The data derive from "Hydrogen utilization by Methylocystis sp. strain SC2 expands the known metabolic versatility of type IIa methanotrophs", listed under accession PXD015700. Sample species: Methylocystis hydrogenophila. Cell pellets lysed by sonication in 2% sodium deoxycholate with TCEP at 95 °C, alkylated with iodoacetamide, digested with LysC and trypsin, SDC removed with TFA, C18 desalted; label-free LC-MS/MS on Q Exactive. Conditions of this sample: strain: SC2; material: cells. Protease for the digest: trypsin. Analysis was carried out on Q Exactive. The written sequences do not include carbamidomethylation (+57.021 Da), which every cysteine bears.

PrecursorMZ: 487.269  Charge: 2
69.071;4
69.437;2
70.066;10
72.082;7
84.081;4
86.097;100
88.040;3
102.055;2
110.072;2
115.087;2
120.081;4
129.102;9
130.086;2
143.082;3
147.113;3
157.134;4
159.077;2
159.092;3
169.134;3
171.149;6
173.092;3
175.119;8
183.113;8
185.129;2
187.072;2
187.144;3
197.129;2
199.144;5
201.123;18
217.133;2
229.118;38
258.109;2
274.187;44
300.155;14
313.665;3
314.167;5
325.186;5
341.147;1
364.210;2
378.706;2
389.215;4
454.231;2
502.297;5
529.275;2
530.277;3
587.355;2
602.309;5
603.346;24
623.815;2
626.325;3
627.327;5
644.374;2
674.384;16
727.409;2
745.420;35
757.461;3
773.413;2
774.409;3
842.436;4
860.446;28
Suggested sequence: IDAATIDVR (99%)
Theoretical neutral mass: 972.5240 Da | Bond coverage: 8 of 8 | Measured neutral mass: 972.523 Da | Order not fixed by the main ion series: none
Fragment ions: Imm-V = 72.082; Imm-L/I = 86.097; Imm-D = 88.040; int(AA-28) = 115.087; int(AA) = 143.082; int(DA-28) = 159.077; int(AT) = 173.092; y(1) = 175.119; int(DA) = 187.072; a(2) = 201.123; b(2) = 229.118; int(DAA) = 258.109; y(2) = 274.187; b(3) = 300.155; y(7)-18^2+ = 364.210; y(3) = 389.215; b(5)-18 = 454.231; y(4) = 502.297; y(5) = 603.346; y(6) = 674.384; y(7)-18 = 727.409; y(7) = 745.420; y(8)-18 = 842.436; y(8) = 860.446